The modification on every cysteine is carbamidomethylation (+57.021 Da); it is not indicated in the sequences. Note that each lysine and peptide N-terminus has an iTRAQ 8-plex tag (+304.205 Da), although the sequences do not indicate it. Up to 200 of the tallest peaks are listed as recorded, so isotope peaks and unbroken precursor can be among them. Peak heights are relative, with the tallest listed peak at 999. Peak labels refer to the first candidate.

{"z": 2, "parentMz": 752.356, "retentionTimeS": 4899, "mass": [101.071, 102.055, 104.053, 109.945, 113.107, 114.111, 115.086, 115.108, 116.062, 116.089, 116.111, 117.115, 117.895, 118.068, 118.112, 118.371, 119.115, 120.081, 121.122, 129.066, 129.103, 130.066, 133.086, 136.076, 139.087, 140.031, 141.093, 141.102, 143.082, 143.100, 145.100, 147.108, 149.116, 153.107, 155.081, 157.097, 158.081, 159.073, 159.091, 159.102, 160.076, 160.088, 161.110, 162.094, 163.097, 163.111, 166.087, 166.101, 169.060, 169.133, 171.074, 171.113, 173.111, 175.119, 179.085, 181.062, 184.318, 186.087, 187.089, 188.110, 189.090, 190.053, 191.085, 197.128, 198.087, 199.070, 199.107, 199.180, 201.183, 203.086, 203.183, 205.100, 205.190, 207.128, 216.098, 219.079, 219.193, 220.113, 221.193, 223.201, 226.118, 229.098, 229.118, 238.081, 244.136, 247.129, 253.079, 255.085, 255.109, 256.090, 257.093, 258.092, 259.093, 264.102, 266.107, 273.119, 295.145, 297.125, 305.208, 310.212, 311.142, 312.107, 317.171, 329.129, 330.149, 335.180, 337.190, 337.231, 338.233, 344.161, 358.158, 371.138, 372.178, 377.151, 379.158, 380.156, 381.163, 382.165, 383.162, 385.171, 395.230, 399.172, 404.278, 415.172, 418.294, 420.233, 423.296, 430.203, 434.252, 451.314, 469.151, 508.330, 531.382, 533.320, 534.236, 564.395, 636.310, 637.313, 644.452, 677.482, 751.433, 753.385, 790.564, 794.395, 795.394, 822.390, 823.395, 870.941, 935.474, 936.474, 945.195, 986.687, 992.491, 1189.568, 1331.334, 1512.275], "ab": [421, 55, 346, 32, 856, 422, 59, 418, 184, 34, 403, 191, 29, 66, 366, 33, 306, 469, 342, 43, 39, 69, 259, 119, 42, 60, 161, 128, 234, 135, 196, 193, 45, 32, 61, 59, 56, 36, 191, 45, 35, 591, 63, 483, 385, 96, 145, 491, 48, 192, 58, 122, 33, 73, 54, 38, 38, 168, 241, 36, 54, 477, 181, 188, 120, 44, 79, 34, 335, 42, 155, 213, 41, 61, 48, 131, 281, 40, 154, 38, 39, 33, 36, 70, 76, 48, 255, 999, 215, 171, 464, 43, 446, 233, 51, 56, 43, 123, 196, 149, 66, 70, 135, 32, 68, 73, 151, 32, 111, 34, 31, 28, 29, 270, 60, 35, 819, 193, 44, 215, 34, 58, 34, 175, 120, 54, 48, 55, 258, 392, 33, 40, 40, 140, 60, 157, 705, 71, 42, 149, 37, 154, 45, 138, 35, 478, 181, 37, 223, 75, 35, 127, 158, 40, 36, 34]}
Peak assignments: 166.087 [y1], 297.125 [y2], 434.252 [b1], 636.310 [b3], 822.390 [b4], 935.474 [b5], 992.491 [b6], 1189.568 [b8-H2O], 794.395 [a4], 101.071 [Q immonium], 102.055 [E immonium], 104.053 [M immonium], 159.091 [W immonium], 305.208 [whole tag], 113.107 [reporter ion], 114.111 [reporter ion], 115.108 [reporter ion], 116.111 [reporter ion], 117.115 [reporter ion], 118.112 [reporter ion], 119.115 [reporter ion], 121.122 [reporter ion], 637.313 [b3 isotope], 795.394 [a4 isotope], 823.395 [b4 isotope], 936.474 [b5 isotope]
Ranked matches:
- ESDWLGQSMF (0.85)
Chemical formula: C60[13C]7H98N15[15N]O21S
Intensity explained: 30%
Bond coverage: 7 of 9
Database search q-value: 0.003
Organism: Homo sapiens
Neutral mass: 1502.697 Da
Cleavage: one end was not made by the enzyme
Stretches of unproven order: S2-D3, Q7-S8

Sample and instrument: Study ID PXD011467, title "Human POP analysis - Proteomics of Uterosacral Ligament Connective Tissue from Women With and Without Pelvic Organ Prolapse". Species sampled: Homo sapiens. Peptides were produced with trypsin as the protease. The instrument used was Q Exactive.